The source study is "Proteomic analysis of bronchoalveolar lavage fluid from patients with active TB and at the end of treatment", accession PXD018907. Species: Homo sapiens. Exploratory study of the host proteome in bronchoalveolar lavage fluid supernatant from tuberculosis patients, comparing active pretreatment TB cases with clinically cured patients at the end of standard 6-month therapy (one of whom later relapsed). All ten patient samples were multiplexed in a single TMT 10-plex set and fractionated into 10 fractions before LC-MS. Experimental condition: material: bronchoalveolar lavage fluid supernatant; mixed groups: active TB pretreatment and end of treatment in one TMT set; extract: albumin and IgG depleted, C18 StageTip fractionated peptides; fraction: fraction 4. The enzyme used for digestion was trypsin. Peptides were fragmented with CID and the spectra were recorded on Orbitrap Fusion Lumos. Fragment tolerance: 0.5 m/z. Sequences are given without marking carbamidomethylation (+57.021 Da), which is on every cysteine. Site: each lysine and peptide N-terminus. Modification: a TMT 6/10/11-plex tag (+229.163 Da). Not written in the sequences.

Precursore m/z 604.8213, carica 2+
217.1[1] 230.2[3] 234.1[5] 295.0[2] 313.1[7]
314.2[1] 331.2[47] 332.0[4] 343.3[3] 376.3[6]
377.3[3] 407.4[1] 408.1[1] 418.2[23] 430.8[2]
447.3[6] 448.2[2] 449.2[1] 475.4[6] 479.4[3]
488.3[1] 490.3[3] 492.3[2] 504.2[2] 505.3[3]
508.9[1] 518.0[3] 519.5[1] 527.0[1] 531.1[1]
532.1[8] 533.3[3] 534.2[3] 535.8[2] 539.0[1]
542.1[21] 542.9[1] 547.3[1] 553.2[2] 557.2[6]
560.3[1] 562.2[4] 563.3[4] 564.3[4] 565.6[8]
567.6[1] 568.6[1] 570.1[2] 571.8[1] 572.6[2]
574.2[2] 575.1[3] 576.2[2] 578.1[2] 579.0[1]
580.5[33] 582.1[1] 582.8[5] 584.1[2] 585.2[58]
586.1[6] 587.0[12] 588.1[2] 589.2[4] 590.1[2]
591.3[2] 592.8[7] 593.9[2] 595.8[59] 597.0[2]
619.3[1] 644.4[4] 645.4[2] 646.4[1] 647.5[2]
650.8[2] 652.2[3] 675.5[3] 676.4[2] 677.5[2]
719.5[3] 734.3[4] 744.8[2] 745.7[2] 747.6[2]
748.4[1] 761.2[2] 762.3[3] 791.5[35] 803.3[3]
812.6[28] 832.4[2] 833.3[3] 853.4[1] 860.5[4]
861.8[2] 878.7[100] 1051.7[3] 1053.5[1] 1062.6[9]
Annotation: 234.1 [y2 +SQ] | 331.2 [y3 +P] | 418.2 [y4 +S] | 644.4 [b4] | 791.5 [b5 +F] | 878.7 [b6 +S] | 1062.6 [b8 +PS] | 313.1 [y3-18] | 860.5 [b6-18] | 595.8 [precursor-18^2+] | 645.4 [b4 isotope]
Peptide: VDLSFSPSQ, probability 99%
Monoisotopic mass: 1207.6288 Da
Precursor mass error: -0.6 ppm
Protein match: Alpha-2-macroglobulin (A2M, P01023)
Observed mass: 1207.628 Da
Termini: one end was not made by the enzyme